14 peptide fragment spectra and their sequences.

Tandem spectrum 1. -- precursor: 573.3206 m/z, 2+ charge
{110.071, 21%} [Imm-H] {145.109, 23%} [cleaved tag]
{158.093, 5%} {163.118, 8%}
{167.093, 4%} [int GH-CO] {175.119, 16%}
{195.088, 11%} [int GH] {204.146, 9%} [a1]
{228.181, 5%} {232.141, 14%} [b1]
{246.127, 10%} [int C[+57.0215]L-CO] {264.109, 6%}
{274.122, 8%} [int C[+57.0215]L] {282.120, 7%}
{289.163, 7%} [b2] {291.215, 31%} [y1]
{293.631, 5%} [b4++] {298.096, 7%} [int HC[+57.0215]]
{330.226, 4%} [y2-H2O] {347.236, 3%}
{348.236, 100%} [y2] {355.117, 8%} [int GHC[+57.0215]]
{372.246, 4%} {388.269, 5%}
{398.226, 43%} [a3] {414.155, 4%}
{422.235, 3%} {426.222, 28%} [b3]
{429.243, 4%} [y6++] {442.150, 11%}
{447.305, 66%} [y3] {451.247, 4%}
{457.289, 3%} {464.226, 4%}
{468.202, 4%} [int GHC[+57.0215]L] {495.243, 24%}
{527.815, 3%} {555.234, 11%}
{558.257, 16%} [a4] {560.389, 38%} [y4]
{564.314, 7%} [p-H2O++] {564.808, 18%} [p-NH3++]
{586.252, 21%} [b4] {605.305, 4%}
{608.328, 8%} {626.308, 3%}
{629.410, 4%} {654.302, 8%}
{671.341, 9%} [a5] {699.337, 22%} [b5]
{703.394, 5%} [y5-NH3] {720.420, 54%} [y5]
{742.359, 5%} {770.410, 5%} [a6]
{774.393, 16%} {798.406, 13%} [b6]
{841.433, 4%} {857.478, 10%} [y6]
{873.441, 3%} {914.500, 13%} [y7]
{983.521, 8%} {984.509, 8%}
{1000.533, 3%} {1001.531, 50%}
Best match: [+144.1021]-SGHC[+57.0215]LVGK[+144.1021] (prob. 99%)
Modifications: an iTRAQ 4-plex tag on the N-terminus, carbamidomethylation on C4 and an iTRAQ 4-plex tag on K8
Theoretical neutral mass: 1144.6266 Da
Residues the ladder does not order: none

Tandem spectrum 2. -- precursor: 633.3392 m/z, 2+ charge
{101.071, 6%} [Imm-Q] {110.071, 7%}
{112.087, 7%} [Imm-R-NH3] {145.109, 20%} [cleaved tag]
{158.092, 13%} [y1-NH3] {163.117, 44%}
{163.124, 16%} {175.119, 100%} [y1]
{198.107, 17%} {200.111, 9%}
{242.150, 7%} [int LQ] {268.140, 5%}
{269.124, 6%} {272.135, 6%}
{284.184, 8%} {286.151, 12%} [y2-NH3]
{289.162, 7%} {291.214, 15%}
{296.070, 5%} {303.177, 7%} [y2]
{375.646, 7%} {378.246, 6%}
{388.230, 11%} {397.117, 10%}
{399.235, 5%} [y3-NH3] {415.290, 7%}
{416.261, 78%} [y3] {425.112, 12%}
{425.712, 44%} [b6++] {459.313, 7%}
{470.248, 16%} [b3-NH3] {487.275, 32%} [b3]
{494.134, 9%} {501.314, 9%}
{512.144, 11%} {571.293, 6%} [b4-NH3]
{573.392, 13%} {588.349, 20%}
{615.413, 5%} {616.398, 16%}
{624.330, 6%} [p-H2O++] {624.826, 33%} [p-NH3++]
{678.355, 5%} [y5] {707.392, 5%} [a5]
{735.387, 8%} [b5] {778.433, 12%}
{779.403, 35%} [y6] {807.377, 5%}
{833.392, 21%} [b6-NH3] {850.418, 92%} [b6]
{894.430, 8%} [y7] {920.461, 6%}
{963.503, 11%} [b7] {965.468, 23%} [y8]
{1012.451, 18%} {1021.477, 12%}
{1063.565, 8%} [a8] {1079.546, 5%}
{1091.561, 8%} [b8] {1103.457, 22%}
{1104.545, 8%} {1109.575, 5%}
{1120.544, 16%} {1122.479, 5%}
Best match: [+144.1021]-RADTFDLQR (prob. 99%)
Modifications: an iTRAQ 4-plex tag on the N-terminus
Theoretical neutral mass: 1264.6646 Da
Residues the ladder does not order: none

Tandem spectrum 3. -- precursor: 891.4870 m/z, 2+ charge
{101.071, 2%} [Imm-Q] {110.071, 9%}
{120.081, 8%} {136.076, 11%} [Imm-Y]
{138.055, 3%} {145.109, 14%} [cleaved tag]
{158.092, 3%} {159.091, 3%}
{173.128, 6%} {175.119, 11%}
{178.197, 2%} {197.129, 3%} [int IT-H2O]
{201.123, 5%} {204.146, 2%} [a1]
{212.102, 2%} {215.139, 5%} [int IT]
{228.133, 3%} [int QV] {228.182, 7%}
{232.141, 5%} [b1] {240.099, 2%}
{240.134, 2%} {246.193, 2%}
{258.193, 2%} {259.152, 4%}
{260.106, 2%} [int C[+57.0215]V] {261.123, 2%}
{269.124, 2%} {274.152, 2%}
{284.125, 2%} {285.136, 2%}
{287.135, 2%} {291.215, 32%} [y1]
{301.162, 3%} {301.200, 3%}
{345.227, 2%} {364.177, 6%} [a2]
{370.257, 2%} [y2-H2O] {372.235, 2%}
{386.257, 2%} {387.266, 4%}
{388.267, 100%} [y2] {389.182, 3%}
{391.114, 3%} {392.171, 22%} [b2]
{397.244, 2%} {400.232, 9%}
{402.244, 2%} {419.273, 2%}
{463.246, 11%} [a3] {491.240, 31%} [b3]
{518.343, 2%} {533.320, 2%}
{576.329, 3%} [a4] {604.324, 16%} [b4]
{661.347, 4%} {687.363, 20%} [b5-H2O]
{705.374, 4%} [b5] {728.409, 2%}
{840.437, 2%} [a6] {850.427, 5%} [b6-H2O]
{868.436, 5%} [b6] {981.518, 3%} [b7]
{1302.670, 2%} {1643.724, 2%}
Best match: [+144.1021]-SC[+57.0215]VITYLAQVDPK[+144.1021] (prob. 99%)
Modifications: an iTRAQ 4-plex tag on the N-terminus, carbamidomethylation on C2 and an iTRAQ 4-plex tag on K13
Theoretical neutral mass: 1780.9637 Da
Residues the ladder does not order: A8-D11

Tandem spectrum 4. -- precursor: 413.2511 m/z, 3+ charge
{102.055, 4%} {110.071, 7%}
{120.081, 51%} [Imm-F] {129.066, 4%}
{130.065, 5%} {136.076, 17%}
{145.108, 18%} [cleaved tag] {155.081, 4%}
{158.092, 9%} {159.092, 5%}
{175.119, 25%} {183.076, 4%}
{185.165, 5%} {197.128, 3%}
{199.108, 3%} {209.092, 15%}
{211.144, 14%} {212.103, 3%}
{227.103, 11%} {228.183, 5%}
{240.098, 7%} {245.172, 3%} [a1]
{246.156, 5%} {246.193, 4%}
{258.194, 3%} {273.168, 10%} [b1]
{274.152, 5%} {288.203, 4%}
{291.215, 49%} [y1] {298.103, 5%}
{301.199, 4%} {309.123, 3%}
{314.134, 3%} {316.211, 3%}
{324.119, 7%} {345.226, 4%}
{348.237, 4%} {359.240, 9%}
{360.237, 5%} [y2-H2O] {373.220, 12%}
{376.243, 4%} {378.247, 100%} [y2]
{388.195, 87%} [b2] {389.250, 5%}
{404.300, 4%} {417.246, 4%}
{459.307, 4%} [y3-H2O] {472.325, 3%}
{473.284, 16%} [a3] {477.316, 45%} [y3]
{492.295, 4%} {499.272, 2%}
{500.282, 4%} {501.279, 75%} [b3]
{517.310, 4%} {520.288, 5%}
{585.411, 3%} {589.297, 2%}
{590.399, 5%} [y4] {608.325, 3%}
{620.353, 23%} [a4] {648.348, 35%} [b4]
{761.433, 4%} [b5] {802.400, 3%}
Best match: [+144.1021]-QDLFIVSK[+144.1021] (prob. 99%)
Modifications: an iTRAQ 4-plex tag on the N-terminus and an iTRAQ 4-plex tag on K8
Theoretical neutral mass: 1236.7322 Da
Residues the ladder does not order: none

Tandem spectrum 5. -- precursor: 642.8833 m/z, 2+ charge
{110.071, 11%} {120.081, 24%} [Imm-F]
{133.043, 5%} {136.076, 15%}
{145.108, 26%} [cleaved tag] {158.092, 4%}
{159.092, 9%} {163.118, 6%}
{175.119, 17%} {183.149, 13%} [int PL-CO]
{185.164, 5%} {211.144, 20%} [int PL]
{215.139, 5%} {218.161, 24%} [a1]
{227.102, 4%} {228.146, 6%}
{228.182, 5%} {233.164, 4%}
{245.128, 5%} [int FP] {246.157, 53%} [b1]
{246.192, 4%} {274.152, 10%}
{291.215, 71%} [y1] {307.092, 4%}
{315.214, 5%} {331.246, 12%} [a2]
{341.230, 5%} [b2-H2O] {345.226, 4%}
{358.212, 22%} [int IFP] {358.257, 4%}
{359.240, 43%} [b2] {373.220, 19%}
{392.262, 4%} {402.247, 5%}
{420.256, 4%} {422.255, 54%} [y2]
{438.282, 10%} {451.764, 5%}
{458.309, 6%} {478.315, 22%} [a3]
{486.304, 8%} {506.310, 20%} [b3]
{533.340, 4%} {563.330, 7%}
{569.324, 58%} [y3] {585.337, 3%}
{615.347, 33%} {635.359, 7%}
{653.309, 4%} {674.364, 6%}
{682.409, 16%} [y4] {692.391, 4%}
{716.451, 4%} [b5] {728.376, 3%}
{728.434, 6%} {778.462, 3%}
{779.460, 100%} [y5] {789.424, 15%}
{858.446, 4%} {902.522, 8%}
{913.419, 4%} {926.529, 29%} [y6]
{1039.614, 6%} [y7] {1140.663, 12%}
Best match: [+144.1021]-TIFPLFMK[+144.1021] (prob. 99%)
Modifications: an iTRAQ 4-plex tag on the N-terminus and an iTRAQ 4-plex tag on K8
Theoretical neutral mass: 1283.7555 Da
Residues the ladder does not order: none

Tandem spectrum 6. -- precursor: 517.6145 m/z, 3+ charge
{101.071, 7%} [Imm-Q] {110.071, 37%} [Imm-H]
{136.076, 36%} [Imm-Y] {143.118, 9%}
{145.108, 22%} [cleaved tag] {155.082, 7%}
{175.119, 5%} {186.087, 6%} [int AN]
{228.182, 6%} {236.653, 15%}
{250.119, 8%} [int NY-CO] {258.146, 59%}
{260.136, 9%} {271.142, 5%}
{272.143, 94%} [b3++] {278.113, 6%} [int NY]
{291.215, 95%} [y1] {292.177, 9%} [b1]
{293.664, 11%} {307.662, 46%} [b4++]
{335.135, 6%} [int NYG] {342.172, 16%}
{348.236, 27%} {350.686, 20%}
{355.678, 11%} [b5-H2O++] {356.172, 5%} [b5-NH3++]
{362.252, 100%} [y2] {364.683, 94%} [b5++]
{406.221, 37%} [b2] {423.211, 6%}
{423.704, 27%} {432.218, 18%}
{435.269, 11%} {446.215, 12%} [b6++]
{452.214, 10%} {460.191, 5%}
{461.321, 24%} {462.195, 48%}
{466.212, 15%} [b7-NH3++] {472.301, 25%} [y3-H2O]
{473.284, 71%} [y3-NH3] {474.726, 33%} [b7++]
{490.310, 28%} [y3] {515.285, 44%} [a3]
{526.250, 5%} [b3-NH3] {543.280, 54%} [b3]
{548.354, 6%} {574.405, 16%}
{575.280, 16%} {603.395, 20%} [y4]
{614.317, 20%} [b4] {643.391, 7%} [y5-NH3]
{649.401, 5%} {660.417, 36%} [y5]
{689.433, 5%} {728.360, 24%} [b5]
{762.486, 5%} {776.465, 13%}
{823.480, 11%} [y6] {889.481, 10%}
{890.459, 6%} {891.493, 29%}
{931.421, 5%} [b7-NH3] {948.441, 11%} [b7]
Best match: [+144.1021]-FNHANYGLQAK[+144.1021] (prob. 99%)
Modifications: an iTRAQ 4-plex tag on the N-terminus and an iTRAQ 4-plex tag on K11
Theoretical neutral mass: 1549.8245 Da
Residues the ladder does not order: none

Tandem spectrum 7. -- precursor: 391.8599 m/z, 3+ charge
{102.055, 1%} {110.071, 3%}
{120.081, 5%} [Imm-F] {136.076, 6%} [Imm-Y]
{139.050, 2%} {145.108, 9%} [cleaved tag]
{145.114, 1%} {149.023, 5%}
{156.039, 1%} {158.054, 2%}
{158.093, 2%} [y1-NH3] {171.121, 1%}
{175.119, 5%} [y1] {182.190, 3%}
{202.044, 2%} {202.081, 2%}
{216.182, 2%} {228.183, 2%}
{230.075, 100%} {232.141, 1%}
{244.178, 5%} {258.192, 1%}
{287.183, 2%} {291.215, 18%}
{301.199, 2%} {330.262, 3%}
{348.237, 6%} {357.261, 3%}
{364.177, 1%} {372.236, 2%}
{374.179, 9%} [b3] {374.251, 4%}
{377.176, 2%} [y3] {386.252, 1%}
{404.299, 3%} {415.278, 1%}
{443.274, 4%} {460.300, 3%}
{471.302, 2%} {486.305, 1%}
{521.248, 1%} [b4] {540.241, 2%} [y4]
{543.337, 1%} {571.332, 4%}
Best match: [+144.1021]-GGDFLYSDR (prob. 90%)
Modifications: an iTRAQ 4-plex tag on the N-terminus
Theoretical neutral mass: 1172.5584 Da
Residues the ladder does not order: G1-D3, S7-D8

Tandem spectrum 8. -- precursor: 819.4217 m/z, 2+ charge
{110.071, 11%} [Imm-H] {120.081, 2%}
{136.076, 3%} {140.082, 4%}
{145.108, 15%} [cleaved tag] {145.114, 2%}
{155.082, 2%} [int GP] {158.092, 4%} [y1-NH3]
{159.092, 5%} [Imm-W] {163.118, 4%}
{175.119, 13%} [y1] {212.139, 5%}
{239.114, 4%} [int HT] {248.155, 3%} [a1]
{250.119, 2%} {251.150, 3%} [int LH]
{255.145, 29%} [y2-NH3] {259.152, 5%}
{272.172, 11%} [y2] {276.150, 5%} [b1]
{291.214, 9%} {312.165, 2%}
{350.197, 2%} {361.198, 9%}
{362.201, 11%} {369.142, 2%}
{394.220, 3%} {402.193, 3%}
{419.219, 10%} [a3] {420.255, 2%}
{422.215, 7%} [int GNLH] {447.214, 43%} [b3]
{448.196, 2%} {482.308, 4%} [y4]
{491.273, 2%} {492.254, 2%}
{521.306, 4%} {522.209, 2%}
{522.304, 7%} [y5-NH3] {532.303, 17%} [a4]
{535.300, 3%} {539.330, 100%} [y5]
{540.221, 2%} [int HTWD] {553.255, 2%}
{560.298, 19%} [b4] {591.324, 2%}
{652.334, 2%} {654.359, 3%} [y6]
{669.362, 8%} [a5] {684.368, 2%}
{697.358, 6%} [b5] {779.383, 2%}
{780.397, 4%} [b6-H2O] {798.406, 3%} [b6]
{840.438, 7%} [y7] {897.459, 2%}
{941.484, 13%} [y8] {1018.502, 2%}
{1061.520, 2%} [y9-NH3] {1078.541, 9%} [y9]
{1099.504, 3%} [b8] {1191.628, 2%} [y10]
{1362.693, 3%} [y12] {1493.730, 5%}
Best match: [+144.1021]-MGNLHTWDGPLPR (prob. 99%)
Modifications: an iTRAQ 4-plex tag on the N-terminus
Theoretical neutral mass: 1636.8266 Da
Residues the ladder does not order: G2-N3, P10-L11

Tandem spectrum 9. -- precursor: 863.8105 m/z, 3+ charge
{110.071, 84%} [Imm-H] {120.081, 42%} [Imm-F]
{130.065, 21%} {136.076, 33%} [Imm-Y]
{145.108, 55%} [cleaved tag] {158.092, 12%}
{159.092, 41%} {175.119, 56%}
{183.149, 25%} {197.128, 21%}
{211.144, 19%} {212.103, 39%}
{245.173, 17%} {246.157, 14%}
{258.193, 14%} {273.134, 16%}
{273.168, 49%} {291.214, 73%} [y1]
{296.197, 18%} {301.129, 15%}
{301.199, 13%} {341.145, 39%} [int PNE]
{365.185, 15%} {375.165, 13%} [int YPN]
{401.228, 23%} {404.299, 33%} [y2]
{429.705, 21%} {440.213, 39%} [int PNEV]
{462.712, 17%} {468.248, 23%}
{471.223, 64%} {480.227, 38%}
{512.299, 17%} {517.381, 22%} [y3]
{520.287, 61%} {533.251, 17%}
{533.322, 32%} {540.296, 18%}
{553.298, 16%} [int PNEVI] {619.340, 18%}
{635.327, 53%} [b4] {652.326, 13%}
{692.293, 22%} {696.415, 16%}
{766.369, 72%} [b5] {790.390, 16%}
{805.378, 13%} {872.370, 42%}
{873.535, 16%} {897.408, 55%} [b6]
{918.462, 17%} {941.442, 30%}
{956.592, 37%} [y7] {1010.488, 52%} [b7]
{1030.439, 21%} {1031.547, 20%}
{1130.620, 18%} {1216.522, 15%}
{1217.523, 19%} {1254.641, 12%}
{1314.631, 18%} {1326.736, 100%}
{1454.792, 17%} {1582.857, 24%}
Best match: [+144.1021]-FTQNMMLPIIHYPNEVIIK[+144.1021] (prob. 90%)
Modifications: an iTRAQ 4-plex tag on the N-terminus and an iTRAQ 4-plex tag on K19
Theoretical neutral mass: 2588.4102 Da
Residues the ladder does not order: F1-N4, P8-Y12, P13-V16

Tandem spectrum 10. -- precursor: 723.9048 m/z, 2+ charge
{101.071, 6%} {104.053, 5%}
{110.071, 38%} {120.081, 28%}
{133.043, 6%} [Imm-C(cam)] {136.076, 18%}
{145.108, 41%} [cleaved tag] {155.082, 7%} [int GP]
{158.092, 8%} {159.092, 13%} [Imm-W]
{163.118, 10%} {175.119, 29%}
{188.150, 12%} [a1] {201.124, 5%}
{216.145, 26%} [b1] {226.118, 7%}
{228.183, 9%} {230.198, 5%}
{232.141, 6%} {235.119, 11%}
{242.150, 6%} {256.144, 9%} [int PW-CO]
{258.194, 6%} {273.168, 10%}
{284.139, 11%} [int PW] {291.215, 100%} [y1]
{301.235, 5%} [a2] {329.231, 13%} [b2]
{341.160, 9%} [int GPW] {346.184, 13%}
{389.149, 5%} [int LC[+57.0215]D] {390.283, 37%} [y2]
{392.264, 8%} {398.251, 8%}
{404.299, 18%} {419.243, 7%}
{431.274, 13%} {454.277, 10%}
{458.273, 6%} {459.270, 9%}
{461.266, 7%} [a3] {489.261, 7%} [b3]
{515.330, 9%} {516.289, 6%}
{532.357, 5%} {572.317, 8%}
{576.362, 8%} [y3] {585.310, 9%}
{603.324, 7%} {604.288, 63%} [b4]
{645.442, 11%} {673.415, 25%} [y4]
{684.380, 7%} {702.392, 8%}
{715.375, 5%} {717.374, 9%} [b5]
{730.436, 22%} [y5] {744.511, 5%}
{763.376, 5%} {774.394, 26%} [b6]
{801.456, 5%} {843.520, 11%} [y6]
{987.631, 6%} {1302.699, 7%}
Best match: [+144.1021]-ALC[+57.0215]DLGPWVK[+144.1021] (prob. 99%)
Modifications: an iTRAQ 4-plex tag on the N-terminus, carbamidomethylation on C3 and an iTRAQ 4-plex tag on K10
Theoretical neutral mass: 1445.7944 Da
Residues the ladder does not order: none

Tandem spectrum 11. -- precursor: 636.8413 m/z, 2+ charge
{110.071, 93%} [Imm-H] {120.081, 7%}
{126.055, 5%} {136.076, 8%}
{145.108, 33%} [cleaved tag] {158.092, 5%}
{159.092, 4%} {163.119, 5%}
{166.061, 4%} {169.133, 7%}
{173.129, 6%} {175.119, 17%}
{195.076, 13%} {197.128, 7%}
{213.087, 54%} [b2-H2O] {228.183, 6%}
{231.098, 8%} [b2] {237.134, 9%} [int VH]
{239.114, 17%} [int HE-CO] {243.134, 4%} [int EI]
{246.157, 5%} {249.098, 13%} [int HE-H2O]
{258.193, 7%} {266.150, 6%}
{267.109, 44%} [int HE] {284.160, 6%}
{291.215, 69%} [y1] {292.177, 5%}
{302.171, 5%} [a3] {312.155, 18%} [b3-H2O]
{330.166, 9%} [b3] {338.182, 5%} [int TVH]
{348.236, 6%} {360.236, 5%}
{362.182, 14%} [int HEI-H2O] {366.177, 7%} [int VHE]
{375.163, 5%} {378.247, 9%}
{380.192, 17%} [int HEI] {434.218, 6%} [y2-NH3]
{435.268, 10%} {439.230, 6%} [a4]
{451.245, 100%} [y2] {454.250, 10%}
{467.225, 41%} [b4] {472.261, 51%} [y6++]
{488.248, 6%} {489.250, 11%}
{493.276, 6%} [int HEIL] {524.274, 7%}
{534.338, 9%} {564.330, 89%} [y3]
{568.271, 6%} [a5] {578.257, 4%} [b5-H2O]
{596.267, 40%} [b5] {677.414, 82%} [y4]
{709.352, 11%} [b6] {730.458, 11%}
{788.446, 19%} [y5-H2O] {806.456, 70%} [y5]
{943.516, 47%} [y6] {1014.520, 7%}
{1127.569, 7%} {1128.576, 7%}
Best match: [+42.0106]-STVHEILC[+57.0215]K[+144.1021] (prob. 99%)
Modifications: acetylation on the N-terminus, carbamidomethylation on C8 and an iTRAQ 4-plex tag on K9
Theoretical neutral mass: 1271.6666 Da
Residues the ladder does not order: S1-T2

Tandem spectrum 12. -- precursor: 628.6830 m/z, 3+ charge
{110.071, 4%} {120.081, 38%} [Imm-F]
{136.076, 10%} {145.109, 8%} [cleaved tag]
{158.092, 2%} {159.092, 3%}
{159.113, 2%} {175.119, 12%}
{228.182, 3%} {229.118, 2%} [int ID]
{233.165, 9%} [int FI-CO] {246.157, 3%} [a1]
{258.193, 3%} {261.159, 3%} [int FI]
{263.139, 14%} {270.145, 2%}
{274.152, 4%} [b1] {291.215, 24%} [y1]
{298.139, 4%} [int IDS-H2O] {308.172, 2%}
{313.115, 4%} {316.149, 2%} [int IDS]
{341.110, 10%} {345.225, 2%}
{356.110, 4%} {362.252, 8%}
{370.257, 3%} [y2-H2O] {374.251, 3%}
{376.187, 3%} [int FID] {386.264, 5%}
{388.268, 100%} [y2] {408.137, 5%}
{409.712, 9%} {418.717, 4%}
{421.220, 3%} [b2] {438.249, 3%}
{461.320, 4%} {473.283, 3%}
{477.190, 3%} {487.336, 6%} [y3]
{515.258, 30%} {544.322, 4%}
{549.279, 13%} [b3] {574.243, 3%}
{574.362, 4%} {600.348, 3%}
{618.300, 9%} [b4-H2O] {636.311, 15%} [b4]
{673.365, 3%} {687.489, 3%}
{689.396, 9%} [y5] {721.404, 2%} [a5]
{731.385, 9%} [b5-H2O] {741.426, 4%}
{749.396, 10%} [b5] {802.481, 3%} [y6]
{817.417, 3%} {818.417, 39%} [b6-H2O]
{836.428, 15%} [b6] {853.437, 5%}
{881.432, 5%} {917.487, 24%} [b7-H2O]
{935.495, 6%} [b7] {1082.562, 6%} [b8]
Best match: [+144.1021]-EFQSLSVFIDSVPK[+144.1021] (prob. 99%)
Modifications: an iTRAQ 4-plex tag on the N-terminus and an iTRAQ 4-plex tag on K14
Theoretical neutral mass: 1883.0284 Da
Residues the ladder does not order: D10-S11

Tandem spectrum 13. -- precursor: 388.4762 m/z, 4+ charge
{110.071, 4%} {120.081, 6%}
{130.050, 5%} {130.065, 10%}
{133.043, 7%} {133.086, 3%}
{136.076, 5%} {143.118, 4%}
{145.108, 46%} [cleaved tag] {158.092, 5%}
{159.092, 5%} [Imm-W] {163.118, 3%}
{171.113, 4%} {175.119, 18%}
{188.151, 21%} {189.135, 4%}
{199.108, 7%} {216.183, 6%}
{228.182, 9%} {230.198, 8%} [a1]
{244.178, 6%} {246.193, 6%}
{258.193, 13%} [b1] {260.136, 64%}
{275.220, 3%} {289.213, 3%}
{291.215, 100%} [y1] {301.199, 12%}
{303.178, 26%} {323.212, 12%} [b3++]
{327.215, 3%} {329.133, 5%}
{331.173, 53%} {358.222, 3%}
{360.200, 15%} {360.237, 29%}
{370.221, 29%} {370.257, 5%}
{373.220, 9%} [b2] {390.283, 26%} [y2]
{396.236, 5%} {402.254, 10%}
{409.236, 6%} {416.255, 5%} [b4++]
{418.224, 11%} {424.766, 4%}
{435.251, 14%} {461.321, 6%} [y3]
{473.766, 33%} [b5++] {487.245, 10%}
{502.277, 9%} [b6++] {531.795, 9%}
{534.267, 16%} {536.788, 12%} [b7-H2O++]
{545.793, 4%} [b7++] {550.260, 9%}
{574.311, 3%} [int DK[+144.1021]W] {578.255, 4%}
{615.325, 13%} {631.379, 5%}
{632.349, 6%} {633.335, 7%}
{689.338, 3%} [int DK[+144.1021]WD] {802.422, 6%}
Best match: [+144.1021]-IDK[+144.1021]WDGSAVK[+144.1021] (prob. 99%)
Modifications: an iTRAQ 4-plex tag on the N-terminus, an iTRAQ 4-plex tag on K3 and an iTRAQ 4-plex tag on K10
Theoretical neutral mass: 1549.8830 Da
Residues the ladder does not order: none

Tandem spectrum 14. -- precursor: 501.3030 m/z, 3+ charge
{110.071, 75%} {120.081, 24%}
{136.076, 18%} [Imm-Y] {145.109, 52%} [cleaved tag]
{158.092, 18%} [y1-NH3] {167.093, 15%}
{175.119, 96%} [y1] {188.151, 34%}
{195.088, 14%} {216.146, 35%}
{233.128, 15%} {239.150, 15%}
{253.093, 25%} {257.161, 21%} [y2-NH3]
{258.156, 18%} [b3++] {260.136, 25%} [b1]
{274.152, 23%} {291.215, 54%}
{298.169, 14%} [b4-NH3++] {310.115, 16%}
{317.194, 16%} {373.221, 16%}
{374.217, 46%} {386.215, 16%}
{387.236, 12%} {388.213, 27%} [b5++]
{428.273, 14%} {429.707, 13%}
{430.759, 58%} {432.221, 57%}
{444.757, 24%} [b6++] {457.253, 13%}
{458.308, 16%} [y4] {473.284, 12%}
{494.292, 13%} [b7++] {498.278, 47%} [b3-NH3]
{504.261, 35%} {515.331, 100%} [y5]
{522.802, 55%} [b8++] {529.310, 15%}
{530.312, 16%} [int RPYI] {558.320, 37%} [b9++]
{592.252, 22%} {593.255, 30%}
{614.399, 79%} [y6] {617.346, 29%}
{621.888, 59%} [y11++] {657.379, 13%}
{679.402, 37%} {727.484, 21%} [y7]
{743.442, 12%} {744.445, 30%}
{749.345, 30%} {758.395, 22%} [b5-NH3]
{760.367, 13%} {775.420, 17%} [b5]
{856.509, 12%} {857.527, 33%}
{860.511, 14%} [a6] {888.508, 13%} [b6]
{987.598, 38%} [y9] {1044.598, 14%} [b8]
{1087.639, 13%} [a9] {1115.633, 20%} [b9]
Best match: [+144.1021]-DVRPYIVGAIVR (prob. 99%)
Modifications: an iTRAQ 4-plex tag on the N-terminus
Theoretical neutral mass: 1500.8898 Da
Residues the ladder does not order: V2-R3, P4-Y5, I10-V11

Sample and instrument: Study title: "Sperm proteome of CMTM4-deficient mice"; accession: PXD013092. Sample: Mus musculus. Recorded for this sample: material: sperm; itraq mix: Cmtm4 knockout and wild type. Proteins were cut into peptides with trypsin. Instrument for these spectra: Q Exactive.